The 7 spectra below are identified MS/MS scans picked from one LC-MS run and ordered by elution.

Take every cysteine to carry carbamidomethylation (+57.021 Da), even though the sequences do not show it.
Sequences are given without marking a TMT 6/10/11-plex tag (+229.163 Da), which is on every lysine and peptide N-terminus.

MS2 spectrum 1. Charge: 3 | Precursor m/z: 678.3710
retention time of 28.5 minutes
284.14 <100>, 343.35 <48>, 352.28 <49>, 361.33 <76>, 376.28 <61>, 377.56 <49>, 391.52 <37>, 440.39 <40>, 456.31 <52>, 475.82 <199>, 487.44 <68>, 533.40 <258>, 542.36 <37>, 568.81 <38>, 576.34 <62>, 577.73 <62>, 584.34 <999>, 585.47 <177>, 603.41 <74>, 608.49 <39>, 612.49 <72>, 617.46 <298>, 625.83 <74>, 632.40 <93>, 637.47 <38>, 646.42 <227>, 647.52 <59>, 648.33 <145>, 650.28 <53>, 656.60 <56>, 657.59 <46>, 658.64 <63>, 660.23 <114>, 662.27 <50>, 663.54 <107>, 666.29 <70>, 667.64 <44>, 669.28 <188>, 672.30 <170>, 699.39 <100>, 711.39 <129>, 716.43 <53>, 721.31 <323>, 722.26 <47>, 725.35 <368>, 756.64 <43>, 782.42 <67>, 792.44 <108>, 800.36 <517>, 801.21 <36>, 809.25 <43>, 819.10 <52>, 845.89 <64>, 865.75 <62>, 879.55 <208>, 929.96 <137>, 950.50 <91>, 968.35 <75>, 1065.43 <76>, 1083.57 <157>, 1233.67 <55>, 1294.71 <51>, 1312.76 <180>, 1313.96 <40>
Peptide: ILENTPADASAHPALQR (almost certain)
Monoisotopic mass: 2032.0904 Da
Error: +0.4 ppm
Matched intensity: 66%
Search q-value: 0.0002
Order not fixed by the main ion series: E3-N4, P6-A7, A14-Q16
Marked peaks:
- y4, 487.44
- y5, 584.34
- y6, 721.31
- y6^2, 361.33
- y7, 792.44
- y8, 879.55
- y8^2, 440.39
- y9, 950.50
- y9^2, 475.82
- y10, 1065.43
- y12, 1233.67
- y12^2, 617.46
- y16^2, 845.89
- b1, 343.35
- b2, 456.31
- b4, 699.39
- b5, 800.36
- b8, 1083.57
- b8^2, 542.36
- b11, 1312.76
- b16^2, 929.96
- b5-H2O, 782.42
- b11-H2O, 1294.71
- y10^2 or b8-H2O^2, 533.40
- b11-H2O^2 or b11-NH3^2, 648.33
- b12^2 or y14^2, 725.35
- precursor-H2O^3, 672.30
- y6 iso1, 722.26
- b5 iso1, 801.21

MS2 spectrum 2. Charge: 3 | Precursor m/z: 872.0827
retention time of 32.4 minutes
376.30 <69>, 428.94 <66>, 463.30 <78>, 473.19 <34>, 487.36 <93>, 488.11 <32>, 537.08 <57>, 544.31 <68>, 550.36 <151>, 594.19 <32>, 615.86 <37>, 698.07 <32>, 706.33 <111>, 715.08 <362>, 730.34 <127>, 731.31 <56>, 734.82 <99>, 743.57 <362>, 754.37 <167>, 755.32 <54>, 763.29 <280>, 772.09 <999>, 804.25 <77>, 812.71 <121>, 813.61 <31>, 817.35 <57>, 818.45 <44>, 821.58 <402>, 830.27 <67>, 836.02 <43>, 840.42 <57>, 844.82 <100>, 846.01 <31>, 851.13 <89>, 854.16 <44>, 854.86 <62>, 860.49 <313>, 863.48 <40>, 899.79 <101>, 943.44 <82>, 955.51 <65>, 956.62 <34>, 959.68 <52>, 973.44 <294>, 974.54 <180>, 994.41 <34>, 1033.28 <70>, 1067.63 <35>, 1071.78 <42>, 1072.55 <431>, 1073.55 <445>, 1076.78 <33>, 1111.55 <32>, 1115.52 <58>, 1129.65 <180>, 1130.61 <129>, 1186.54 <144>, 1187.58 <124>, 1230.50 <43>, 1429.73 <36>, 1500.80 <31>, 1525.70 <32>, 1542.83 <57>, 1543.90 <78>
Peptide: DQAWSGVVGGPTDCSNGM[+15.9949]SSK (almost certain)
Monoisotopic mass: 2613.2205 Da
Error: +2.2 ppm
Matched intensity: 68%
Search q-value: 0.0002
Order not fixed by the main ion series: D1-Q2, G6-V7, P11-T12, S15-N16, G17-M18
Marked peaks:
- y1, 376.30
- y2, 463.30
- y3, 550.36
- y5, 754.37
- y8, 1115.52
- y9, 1230.50
- y9^2, 615.86
- y11^2, 715.08
- y12^2, 743.57
- y13^2, 772.09
- y14^2, 821.58
- y16^2, 899.79
- b2, 473.19
- b3, 544.31
- b4, 730.34
- b5, 817.35
- b7, 973.44
- b7^2, 487.36
- b8, 1072.55
- b9, 1129.65
- b10, 1186.54
- b14^2, 830.27
- b19-H2O^2, 1067.63
- y12-NH3^2 or y12-H2O^2, 734.82
- y13-NH3^2 or y13-H2O^2, 763.29
- b4 iso1, 731.31
- y5 iso1, 755.32
- b7 iso1, 974.54
- b9 iso1, 1130.61
- b10 iso1, 1187.58

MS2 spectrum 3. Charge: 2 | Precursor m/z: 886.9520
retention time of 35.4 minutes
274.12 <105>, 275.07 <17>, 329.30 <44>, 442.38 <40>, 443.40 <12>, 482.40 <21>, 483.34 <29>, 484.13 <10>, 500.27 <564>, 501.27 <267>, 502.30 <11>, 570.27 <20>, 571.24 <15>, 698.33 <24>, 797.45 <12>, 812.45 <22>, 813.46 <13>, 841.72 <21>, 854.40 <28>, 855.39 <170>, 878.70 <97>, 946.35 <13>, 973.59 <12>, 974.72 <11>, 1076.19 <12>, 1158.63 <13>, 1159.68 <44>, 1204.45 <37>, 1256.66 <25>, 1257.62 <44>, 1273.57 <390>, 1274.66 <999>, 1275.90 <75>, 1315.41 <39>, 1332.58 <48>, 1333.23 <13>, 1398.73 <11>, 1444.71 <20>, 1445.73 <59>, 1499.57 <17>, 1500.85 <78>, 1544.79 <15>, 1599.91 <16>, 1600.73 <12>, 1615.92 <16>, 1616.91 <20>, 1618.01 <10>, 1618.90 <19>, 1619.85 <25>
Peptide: VIQQNCWDPEVR (almost certain)
Monoisotopic mass: 1771.8878 Da
Error: +0.9 ppm
Matched intensity: 39%
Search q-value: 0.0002
Order not fixed by the main ion series: C6-W7, P9-E10, V11-R12
Marked peaks:
- y2, 274.12
- y4, 500.27
- b1, 329.30
- b2, 442.38
- b3, 570.27
- b4, 698.33
- b5, 812.45
- b7, 1158.63
- b8, 1273.57
- y4-NH3, 483.34
- b8-NH3, 1256.66
- precursor-NH3^2, 878.70
- b2 iso1, 443.40
- b5 iso1, 813.46

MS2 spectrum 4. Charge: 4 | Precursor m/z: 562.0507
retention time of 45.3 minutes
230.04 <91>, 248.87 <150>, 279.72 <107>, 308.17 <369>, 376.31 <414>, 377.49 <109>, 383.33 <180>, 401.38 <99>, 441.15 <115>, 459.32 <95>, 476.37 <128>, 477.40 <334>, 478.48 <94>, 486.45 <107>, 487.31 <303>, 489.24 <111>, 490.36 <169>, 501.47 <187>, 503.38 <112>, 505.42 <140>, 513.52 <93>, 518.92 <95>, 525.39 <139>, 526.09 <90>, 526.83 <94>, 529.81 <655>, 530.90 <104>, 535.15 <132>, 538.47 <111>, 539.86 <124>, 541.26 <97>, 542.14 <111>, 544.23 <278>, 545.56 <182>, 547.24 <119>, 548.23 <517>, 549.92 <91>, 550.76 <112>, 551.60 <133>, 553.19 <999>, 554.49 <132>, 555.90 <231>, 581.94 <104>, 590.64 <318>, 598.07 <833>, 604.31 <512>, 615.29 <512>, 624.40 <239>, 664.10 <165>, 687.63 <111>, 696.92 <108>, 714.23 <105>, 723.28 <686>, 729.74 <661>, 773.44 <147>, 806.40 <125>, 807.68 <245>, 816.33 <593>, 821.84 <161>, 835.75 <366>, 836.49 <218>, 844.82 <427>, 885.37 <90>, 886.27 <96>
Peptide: EGAQATGQSQGEALPNTK (almost certain)
Monoisotopic mass: 2244.1752 Da
Error: -0.7 ppm
Matched intensity: 28%
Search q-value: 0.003
Order not fixed by the main ion series: E1-A3, A5-T6, G7-G11, L14-N16
Marked peaks:
- y1, 376.31
- y2, 477.40
- y7^2, 501.47
- y12^2, 729.74
- y14^2, 816.33
- b3, 487.31
- b4, 615.29
- b12^2, 687.63
- b13^2, 723.28
- a3 or y2-H2O, 459.32
- y1 iso1, 377.49
- y2 iso1, 478.48

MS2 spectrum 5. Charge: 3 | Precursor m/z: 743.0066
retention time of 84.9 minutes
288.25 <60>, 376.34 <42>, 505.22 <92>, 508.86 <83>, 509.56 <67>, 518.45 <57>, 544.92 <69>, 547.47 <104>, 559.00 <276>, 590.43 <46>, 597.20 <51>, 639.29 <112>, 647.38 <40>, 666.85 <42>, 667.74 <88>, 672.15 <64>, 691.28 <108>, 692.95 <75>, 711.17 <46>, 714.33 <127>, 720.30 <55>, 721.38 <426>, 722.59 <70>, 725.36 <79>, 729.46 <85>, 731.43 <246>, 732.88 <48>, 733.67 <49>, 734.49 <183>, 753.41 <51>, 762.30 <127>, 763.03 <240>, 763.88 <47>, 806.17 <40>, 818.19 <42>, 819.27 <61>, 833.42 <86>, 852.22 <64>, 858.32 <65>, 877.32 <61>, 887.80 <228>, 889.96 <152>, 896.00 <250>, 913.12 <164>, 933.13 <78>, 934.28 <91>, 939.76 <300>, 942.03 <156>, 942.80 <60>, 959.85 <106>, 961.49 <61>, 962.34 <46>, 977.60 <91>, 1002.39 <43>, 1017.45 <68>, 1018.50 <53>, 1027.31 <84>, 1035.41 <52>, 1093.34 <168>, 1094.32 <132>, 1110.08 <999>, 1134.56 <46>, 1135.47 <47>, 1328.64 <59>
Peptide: FQGEWGTVCDDNWDLR (highly likely)
Monoisotopic mass: 2226.0003 Da
Error: -1.0 ppm
Matched intensity: 27%
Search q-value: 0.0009
Order not fixed by the main ion series: F1-Q2, C9-D10, N12-W13
Marked peaks:
- y2, 288.25
- y6, 818.19
- y8, 1093.34
- y8^2, 547.47
- y10^2, 647.38
- y13^2, 833.42
- b2, 505.22
- b4, 691.28
- b5, 877.32
- b6, 934.28
- b7, 1035.41
- b8, 1134.56
- b11^2, 763.03
- b13^2, 913.12
- b15^2, 1027.31
- b7-H2O, 1017.45
- b8-H2O^2, 559.00
- b14-H2O^2, 961.49
- y8 iso1, 1094.32

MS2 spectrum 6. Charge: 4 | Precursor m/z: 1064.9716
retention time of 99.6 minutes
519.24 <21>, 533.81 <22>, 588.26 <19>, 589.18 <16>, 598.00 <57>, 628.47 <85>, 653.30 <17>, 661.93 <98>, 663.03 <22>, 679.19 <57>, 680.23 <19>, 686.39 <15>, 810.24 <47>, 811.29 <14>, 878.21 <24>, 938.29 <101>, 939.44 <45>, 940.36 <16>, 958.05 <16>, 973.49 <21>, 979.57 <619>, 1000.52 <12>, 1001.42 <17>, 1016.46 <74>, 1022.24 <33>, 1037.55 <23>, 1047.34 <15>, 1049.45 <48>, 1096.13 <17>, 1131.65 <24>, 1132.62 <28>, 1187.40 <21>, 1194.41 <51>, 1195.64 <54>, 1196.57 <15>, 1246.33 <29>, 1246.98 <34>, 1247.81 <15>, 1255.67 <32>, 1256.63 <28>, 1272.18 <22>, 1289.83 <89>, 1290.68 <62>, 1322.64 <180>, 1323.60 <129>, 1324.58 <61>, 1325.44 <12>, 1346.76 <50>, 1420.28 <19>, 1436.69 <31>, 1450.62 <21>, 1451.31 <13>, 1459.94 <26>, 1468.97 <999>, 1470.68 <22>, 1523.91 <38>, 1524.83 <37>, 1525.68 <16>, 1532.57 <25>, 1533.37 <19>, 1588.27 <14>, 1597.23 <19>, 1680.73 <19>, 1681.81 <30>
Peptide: GTMCMQQQQPM[+15.9949]LSTQDFNMAAEIDPMNSDVYHHR (highly likely)
Monoisotopic mass: 4255.8515 Da
Error: +1.4 ppm
Matched intensity: 43%
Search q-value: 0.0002
Order not fixed by the main ion series: G1-M3, P10-L12, S13-T14, D16-D24, P25-R34
Marked peaks:
- y10^2, 628.47
- y19^2, 1131.65
- y20^2, 1195.64
- y22^2, 1289.83
- y25^3, 979.57
- y26^2, 1532.57
- b3, 519.24
- b4, 679.19
- b5, 810.24
- b6, 938.29
- b8, 1194.41
- b9, 1322.64
- b9^2, 661.93
- b4 iso1, 680.23
- b5 iso1, 811.29
- b6 iso1, 939.44
- b9 iso1, 1323.60

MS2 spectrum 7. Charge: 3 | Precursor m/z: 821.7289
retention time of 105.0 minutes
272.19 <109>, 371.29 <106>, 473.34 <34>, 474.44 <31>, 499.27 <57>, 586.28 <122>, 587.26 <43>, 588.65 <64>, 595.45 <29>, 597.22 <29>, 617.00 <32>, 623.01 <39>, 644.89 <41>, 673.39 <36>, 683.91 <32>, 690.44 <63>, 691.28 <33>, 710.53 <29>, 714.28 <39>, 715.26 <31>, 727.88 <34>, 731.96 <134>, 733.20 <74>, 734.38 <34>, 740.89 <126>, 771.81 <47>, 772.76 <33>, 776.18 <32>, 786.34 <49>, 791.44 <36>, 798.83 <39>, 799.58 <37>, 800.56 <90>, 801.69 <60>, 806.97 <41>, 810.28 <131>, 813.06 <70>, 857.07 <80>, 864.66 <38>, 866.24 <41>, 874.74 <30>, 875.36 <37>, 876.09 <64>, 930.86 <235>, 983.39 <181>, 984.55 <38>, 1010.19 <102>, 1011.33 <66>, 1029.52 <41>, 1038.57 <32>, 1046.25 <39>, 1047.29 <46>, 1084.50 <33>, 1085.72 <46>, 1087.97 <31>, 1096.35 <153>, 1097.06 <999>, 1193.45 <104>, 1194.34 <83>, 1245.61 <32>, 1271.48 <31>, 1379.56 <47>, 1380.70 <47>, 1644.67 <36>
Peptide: AEVDEGDTFWTYSFSQVPR (highly likely)
Monoisotopic mass: 2462.1593 Da
Error: +2.3 ppm
Matched intensity: 38%
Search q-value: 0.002
Order not fixed by the main ion series: A1-T8, Y12-F14, P18-R19
Marked peaks:
- y2, 272.19
- y3, 371.29
- y4, 499.27
- y5, 586.28
- y8, 983.39
- y9, 1084.50
- b8, 1046.25
- b9, 1193.45
- b9^2, 597.22
- b10, 1379.56
- b10^2, 690.44
- b11^2, 740.89
- b17^2, 1096.35
- b11-H2O^2, 731.96
- b13-H2O^2, 857.07
- b14-H2O^2 or b14-NH3^2, 930.86
- y5 iso1, 587.26
- y8 iso1, 984.55
- b9 iso1, 1194.34
- b10 iso1, 1380.70

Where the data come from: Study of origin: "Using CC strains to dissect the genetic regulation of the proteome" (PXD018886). Sample organism: Mus musculus. Sample details: material: liver; strain: Collaborative Cross inbred strains (mixed); mixed: 10 Collaborative Cross mice of both sexes plus pooled reference channel. For digestion, trypsin was used. Instrument used: Orbitrap Fusion Lumos. Fragmentation used: CID. Fragments were measured at unit resolution, so match them within 0.5 m/z.